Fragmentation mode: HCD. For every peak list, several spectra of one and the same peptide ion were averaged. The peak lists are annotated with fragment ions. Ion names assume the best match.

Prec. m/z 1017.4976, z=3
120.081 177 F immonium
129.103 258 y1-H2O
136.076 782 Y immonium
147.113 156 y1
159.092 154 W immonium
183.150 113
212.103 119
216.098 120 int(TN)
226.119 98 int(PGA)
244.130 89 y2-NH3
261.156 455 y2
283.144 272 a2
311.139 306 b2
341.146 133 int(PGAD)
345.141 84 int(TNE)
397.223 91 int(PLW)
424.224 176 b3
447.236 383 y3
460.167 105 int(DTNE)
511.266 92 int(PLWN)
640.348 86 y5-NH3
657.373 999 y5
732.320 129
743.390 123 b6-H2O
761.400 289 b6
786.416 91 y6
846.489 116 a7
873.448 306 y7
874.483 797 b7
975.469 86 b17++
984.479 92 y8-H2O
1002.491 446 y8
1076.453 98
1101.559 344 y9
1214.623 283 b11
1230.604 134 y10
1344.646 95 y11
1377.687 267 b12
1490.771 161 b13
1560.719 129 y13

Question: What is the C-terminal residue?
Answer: Lysine, symbol K.

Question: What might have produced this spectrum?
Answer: FYLISHIPGADYIDTNEVESEPLWNK (99%)

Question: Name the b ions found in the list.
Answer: b2, b3, b6, b7, b11, b12, b13 and b17.